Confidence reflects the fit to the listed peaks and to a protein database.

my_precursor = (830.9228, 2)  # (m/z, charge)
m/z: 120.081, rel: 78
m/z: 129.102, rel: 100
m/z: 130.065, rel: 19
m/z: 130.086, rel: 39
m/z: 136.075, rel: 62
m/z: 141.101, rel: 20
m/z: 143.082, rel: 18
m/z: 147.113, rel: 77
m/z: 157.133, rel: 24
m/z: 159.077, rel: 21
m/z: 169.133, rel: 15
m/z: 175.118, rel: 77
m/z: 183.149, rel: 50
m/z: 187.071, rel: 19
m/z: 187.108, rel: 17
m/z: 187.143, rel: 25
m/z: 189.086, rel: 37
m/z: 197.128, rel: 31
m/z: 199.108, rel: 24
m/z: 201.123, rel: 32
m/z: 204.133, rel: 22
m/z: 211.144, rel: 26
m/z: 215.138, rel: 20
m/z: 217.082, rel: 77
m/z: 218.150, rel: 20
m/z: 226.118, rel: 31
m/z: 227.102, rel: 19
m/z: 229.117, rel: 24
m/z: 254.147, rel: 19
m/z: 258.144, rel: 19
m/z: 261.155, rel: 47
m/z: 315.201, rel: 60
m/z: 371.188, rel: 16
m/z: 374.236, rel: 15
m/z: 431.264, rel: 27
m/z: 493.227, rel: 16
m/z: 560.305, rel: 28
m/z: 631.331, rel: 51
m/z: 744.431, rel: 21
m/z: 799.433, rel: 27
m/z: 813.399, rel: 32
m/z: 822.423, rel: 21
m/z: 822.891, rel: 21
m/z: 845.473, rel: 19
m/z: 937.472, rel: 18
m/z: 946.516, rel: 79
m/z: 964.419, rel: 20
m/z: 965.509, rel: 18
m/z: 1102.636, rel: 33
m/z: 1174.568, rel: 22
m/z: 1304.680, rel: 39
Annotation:
y1 +K 147.113
y2 +G 204.133
y3 +G 261.155
y4 +I 374.236
y5 +G 431.264
y6 +E 560.305
y7 +A 631.331
y8 +I 744.431
y9 +T 845.473
y10 +T 946.516
b2 +SE 217.082
y1-H2O 129.102
y1-NH3 130.086
y2-NH3 187.108
a2 189.086
precursor-NH3++ 822.423
internal-GVT 258.144
Call: SELDNGVTTIAEGIGGK
Chance of being right: 0.99
Calculated mass: 1659.8315 Da; Error: -0.3 ppm; Bonds covered: 11 of 16; Observed mass: 1659.831 Da

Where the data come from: Organism: Arabidopsis thaliana. Digest: trypsin. Instrument = Orbitrap Exploris 480; fragmentation = HCD.